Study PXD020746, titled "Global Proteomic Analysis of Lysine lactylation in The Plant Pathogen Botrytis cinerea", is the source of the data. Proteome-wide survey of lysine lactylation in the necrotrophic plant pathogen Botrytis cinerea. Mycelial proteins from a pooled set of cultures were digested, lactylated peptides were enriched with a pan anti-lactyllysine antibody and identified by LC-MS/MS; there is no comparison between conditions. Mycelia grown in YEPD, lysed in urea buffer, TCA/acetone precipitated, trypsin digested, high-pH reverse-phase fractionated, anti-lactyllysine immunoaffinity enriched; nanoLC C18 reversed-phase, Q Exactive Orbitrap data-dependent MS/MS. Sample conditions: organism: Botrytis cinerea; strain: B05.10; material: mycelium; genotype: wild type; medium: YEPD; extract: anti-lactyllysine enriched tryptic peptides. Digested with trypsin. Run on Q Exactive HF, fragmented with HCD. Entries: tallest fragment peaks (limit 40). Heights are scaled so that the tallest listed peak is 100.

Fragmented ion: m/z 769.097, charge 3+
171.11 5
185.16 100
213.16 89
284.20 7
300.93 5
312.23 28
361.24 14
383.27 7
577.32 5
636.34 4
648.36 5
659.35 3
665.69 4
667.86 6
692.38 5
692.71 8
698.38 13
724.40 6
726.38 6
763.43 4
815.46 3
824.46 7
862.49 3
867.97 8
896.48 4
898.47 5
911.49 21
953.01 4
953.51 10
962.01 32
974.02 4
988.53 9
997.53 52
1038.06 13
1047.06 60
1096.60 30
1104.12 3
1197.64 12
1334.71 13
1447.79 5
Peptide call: VIVATSSSLLHTPHTLASEK[hydroxyisobutyryl]K
Assignment confidence: weak, 55%
Lower-ranked matches: VIVATSSSLIHTPHTLASEK[hydroxyisobutyryl]K - very weak, 30%
Peak identities for the first candidate: 185.16 (a2), 213.16 (b2), 1047.06 (y19++), 997.53 (y18++), 962.01 (y17++), 1096.60 (y9), 312.23 (b3), 911.49 (y16++), 361.24 (y2), 698.38 (y19+++), 1038.06 (y19-H2O++), 1334.71 (y11), 1197.64 (y10), 953.51 (y17-NH3++), 988.53 (y18-H2O++), 867.97 (y15++), 383.27 (b4), 284.20 (int IVA), 824.46 (y14++), 724.40 (y12++), 667.86 (y11++), 577.32 (y4), 648.36 (y5), 171.11 (int VA), 1447.79 (y12), 953.01 (y17-H2O++), 862.49 (y7), 815.46 (y14-H2O++)